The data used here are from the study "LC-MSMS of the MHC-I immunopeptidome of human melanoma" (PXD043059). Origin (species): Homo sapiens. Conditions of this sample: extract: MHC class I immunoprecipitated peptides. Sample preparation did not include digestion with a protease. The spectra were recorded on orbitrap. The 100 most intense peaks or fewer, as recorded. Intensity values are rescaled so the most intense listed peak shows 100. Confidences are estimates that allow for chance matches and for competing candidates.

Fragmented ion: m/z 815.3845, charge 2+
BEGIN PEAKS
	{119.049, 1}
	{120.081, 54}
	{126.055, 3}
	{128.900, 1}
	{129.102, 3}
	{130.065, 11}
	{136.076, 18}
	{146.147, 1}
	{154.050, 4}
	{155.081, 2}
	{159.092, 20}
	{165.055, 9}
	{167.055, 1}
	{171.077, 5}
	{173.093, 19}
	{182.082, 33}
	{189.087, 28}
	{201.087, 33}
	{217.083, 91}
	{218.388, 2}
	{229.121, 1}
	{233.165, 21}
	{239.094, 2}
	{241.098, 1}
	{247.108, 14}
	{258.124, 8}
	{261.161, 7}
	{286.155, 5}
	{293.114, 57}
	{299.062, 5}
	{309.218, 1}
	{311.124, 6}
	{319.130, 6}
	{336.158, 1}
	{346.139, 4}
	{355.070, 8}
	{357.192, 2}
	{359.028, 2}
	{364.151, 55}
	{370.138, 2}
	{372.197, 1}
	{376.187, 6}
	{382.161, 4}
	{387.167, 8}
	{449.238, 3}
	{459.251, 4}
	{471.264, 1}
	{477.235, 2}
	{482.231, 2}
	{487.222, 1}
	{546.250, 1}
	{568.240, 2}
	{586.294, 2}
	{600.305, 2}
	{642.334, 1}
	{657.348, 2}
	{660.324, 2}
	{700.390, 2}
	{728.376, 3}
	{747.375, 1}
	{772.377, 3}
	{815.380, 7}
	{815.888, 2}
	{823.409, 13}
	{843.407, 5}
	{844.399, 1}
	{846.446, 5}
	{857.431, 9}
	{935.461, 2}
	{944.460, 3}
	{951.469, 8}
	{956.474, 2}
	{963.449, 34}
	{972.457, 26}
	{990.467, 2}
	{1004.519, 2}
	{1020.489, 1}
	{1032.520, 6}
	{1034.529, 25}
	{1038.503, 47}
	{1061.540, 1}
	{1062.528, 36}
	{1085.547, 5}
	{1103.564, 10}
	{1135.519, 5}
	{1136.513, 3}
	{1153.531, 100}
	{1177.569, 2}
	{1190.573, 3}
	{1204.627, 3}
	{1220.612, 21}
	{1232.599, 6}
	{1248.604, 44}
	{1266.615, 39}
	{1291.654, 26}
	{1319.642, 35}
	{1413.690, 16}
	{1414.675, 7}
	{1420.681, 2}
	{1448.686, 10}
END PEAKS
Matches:
1. SEFIDSQRVWAEY, probability 0.99
Molecular formula: C74H104N18O24
Monoisotopic mass: 1628.7471 Da
Precursor mass error: +4.5 ppm
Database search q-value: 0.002
Source protein: Pre-mRNA-processing-splicing factor 8 (PRPF8, Q6P2Q9)
Residues the ladder does not order: S1-E2
Explained peaks: y1 182.082; y2 311.124; y3 382.161; y4 568.240; y6 823.409; y7 951.469; y8 1038.503; y9 1153.531; y10 1266.615; y11 1413.690; b2 217.083; b3 364.151; b4 477.235; b8 963.449; b8(2+) 482.231; b9 1062.528; b10 1248.604; b11 1319.642; b11(2+) 660.324; b12 1448.686; y2-H2O 293.114; y8-H2O 1020.489; y9-H2O 1135.519; b3-H2O 346.139; a2 189.087; a3 336.158; a4 449.238; a8 935.461; a9 1034.529; a10 1220.612; a11 1291.654; a12 1420.681; p(2+) 815.380; int. AE-CO 173.093; int. AE 201.087; int. ID 229.121; int. FI-CO 233.165; int. WA 258.124; int. FI 261.161; int. VW 286.155; int. VWA 357.192; int. SQR 372.197; int. FID 376.187; int. WAE 387.167; imm(F) 120.081; imm(Y) 136.076; imm(W) 159.092; p(2+) M+1 815.888; y9-H2O M+1 1136.513